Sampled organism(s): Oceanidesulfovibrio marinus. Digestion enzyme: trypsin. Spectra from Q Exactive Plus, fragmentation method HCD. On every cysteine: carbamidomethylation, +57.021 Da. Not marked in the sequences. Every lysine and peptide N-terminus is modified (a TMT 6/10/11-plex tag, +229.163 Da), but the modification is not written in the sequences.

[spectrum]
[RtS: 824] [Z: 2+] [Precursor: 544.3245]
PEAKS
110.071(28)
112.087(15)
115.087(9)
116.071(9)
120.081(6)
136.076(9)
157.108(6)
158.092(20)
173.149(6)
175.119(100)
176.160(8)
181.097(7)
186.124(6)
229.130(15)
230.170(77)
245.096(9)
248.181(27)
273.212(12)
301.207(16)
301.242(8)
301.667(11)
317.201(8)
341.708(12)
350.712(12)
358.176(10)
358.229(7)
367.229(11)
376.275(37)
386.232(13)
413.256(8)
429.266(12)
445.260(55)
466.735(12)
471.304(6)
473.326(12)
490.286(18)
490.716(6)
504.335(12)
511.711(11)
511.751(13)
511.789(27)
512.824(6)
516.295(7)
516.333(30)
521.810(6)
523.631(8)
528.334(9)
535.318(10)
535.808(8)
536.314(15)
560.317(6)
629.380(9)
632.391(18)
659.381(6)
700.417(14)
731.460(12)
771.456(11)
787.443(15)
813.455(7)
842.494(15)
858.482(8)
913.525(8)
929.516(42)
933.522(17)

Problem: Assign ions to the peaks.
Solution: 175.119 -> y(1) | 230.170 -> cleaved tag | 158.092 -> y(1)-17 | 301.207 -> b(1) | 842.494 -> b(8) | 229.130 -> y(2)-17 | 112.087 -> imm. R-17 | 787.443 -> y(9) | 700.417 -> b(6) | 273.212 -> a(1) | 429.266 -> b(3) | 771.456 -> b(7) | 535.318 -> prec-18(2+) | 528.334 -> b(4) | 629.380 -> b(5) | 913.525 -> b(9) | 535.808 -> prec-17(2+) | 358.229 -> b(2) | 560.317 -> y(6) | 659.381 -> y(7) | 157.108 -> y(1)-18

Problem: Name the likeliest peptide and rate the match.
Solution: AGAVTAAAAR
Assignment confidence: high

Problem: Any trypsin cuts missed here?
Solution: None present.

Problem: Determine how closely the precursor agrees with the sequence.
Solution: The mass error is -0.4 ppm, as the calculated m/z is 544.3247.

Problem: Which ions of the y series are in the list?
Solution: y1, y6, y7 and y9.